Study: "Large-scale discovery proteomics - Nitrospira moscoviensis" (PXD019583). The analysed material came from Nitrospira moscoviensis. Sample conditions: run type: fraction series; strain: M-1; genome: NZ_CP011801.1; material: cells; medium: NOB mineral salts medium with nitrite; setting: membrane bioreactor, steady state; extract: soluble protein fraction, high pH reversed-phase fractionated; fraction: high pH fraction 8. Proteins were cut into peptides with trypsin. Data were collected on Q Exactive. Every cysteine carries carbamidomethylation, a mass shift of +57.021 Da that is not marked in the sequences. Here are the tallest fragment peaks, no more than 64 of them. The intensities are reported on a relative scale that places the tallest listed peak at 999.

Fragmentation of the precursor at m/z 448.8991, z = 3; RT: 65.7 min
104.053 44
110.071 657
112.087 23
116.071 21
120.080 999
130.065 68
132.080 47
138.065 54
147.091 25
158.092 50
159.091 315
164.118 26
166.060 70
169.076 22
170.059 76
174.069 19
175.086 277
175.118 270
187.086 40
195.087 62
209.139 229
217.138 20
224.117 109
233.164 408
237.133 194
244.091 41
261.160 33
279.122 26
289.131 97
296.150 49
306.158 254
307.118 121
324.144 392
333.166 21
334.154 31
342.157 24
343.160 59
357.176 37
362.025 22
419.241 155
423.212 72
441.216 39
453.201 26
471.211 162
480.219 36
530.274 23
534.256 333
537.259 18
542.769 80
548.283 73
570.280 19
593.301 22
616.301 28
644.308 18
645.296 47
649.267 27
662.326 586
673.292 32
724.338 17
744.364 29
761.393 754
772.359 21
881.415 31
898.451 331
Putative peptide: LFWHVNEIMR
Confidence: 0.99
Molecular formula: C63H93N17O14S; Monoisotopic mass: 1343.6809 Da; Precursor mass error: -4.0 ppm; Explained intensity: 84%; Bond coverage: 9 of 9; Protein's organism: Nitrospira moscoviensis; Precursor neutral mass: 1343.675 Da
Fragment matches:
- 175.118: y1
- 306.158: y2
- 419.241: y3
- 548.283: y4
- 662.326: y5
- 761.393: y6
- 898.451: y7
- 542.769: y8²⁺
- 616.301: y9²⁺
- 261.160: b2
- 158.092: y1-NH3
- 289.131: y2-NH3
- 530.274: y4-H2O
- 644.308: y5-H2O
- 645.296: y5-NH3
- 744.364: y6-NH3
- 441.216: y7-NH3²⁺
- 534.256: y8-NH3²⁺
- 233.164: a2
- 209.139: internal HV-CO
- 237.133: internal HV
- 244.091: internal NE
- 296.150: internal WH-CO
- 324.144: internal WH
- 334.154: internal FW
- 343.160: internal VNE
- 357.176: internal NEI
- 423.212: internal WHV
- 471.211: internal FWH
- 480.219: internal HVNE
- 570.280: internal FWHV
- 104.053: imm(M)
- 110.071: imm(H)
- 112.087: imm(R-NH3)
- 120.080: imm(F)
- 159.091: imm(W)